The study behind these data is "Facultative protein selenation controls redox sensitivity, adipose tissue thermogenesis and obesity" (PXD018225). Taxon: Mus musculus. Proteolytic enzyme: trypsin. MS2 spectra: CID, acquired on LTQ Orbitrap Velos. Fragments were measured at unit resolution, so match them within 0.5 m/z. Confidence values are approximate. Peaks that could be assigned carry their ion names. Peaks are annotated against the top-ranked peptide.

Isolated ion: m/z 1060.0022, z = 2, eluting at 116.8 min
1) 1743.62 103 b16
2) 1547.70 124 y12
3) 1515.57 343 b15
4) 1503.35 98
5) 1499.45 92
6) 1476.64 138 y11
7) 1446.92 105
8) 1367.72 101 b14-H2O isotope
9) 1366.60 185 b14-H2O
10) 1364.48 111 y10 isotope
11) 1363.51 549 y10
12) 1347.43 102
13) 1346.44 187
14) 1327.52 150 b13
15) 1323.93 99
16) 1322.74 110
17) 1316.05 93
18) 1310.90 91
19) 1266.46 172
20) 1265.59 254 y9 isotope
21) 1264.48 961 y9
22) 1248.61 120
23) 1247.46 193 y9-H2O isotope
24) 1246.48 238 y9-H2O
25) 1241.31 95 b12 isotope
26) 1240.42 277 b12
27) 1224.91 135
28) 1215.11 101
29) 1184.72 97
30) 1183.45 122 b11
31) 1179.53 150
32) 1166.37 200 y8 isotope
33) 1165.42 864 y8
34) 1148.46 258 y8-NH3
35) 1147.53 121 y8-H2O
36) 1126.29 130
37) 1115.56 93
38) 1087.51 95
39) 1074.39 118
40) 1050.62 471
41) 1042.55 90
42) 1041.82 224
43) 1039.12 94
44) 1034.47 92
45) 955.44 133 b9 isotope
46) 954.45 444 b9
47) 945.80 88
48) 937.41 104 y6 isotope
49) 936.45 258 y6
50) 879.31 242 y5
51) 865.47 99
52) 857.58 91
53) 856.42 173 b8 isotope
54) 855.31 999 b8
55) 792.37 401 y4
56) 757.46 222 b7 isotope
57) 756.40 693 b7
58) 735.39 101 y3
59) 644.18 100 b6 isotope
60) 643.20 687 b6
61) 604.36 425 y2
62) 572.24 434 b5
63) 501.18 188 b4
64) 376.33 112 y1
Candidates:
1) (+42.01)-DDDIAALVVDNGSGMC(+125.05)K(+229.16): 0.99
PTMs: acetylation on the N-terminus, N-ethylmaleimide on C16 and a TMT 6/10/11-plex tag on K17 | Formula: C85[13C]4H144N21[15N]O33S2 | Precursor error: +4.1 ppm | Bonds covered: 12 of 16 | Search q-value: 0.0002 | Precursor neutral mass: 2117.990 Da